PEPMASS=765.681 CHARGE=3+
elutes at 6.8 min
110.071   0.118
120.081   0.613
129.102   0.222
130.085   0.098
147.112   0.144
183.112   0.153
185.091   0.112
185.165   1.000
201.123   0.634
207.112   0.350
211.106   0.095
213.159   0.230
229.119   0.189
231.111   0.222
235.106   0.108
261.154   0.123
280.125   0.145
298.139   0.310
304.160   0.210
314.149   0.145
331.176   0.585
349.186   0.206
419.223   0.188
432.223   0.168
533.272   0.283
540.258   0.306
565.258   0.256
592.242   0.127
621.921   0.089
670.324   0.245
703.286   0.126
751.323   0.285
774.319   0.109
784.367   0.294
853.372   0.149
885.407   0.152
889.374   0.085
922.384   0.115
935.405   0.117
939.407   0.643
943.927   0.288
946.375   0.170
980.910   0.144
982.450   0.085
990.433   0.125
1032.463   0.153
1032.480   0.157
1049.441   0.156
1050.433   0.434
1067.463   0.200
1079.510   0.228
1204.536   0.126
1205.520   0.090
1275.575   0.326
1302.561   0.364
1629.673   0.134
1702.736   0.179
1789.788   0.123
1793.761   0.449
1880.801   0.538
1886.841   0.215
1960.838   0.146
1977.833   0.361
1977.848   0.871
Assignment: IIPQFM(ox)C(cam)QGGDFTNHNGTGGK
Est. probability: 99%
Modified residues: oxidation on M6 and carbamidomethylation on C7; Elemental formula: C97H147N29O32S2; Bonds covered: 8 of 20; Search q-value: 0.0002; Observed mass: 2294.021 Da; Stretches of unproven order: I1-G9, G10-D11, H15-N16, G17-T18
Identified fragments:
110.071   0.118 [Imm-H]
120.081   0.613 [Imm-F]
129.102   0.222 [y1-H2O]
130.085   0.098 [y1-NH3]
147.112   0.144 [y1]
183.112   0.153 [unknown]
185.091   0.112 [unknown]
185.165   1.000 [unknown]
201.123   0.634 [unknown]
207.112   0.350 [unknown]
211.106   0.095 [unknown]
213.159   0.230 [unknown]
229.119   0.189 [unknown]
231.111   0.222 [unknown]
235.106   0.108 [unknown]
261.154   0.123 [y3]
280.125   0.145 [unknown]
298.139   0.310 [unknown]
304.160   0.210 [unknown]
314.149   0.145 [unknown]
331.176   0.585 [unknown]
349.186   0.206 [unknown]
419.223   0.188 [y5]
432.223   0.168 [unknown]
533.272   0.283 [unknown]
540.258   0.306 [unknown]
565.258   0.256 [unknown]
592.242   0.127 [unknown]
621.921   0.089 [unknown]
670.324   0.245 [y7]
703.286   0.126 [unknown]
751.323   0.285 [unknown]
774.319   0.109 [unknown]
784.367   0.294 [y8]
853.372   0.149 [unknown]
885.407   0.152 [y9]
889.374   0.085 [unknown]
922.384   0.115 [unknown]
935.405   0.117 [unknown]
939.407   0.643 [unknown]
943.927   0.288 [unknown]
946.375   0.170 [unknown]
980.910   0.144 [unknown]
982.450   0.085 [unknown]
990.433   0.125 [unknown]
1032.463   0.153 [unknown]
1032.480   0.157 [y10]
1049.441   0.156 [unknown]
1050.433   0.434 [unknown]
1067.463   0.200 [unknown]
1079.510   0.228 [unknown]
1204.536   0.126 [y12]
1205.520   0.090 [unknown]
1275.575   0.326 [unknown]
1302.561   0.364 [unknown]
1629.673   0.134 [unknown]
1702.736   0.179 [unknown]
1789.788   0.123 [unknown]
1793.761   0.449 [unknown]
1880.801   0.538 [unknown]
1886.841   0.215 [unknown]
1960.838   0.146 [unknown]
1977.833   0.361 [unknown]
1977.848   0.871 [unknown]

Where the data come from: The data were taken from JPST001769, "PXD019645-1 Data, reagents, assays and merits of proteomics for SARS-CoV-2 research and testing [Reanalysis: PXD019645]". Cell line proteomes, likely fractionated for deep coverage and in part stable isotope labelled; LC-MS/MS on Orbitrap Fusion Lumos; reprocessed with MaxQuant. The protein sample was treated with trypsin for digestion. Instrument of acquisition: Orbitrap Fusion Lumos.